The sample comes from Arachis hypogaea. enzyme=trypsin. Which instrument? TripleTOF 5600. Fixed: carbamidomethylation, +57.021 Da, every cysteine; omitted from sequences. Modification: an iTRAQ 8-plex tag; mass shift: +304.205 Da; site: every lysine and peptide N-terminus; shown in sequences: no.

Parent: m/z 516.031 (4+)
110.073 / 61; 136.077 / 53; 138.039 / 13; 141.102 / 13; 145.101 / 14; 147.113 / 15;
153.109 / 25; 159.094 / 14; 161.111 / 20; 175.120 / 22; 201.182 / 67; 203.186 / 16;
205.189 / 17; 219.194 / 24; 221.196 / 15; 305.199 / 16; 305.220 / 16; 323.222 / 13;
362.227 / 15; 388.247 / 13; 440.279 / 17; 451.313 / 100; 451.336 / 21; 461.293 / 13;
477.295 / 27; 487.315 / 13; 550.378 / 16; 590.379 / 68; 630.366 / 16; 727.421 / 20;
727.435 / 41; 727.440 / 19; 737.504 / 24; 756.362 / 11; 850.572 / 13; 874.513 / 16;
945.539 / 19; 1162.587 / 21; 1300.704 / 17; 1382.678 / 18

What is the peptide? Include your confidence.
TALHFACGYGEVK (prob. 0.90)

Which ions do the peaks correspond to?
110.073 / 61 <imm H>; 136.077 / 53 <imm Y>; 138.039 / 13 <none>; 141.102 / 13 <none>; 145.101 / 14 <none>; 147.113 / 15 <none>;
153.109 / 25 <none>; 159.094 / 14 <none>; 161.111 / 20 <none>; 175.120 / 22 <none>; 201.182 / 67 <none>; 203.186 / 16 <none>;
205.189 / 17 <none>; 219.194 / 24 <none>; 221.196 / 15 <none>; 305.199 / 16 <none>; 305.220 / 16 <none>; 323.222 / 13 <none>;
362.227 / 15 <none>; 388.247 / 13 <none>; 440.279 / 17 <none>; 451.313 / 100 <y1>; 451.336 / 21 <none>; 461.293 / 13 <none>;
477.295 / 27 <b2>; 487.315 / 13 <none>; 550.378 / 16 <y2>; 590.379 / 68 <b3>; 630.366 / 16 <none>; 727.421 / 20 <none>;
727.435 / 41 <none>; 727.440 / 19 <b4>; 737.504 / 24 <none>; 756.362 / 11 <b11 2+>; 850.572 / 13 <none>; 874.513 / 16 <b5>;
945.539 / 19 <b6>; 1162.587 / 21 <b8>; 1300.704 / 17 <none>; 1382.678 / 18 <b10>

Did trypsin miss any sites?
The peptide contains none.

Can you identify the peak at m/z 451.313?
Assignment for m/z 451.313: y1, i.e. the last residue (K), charge 1+.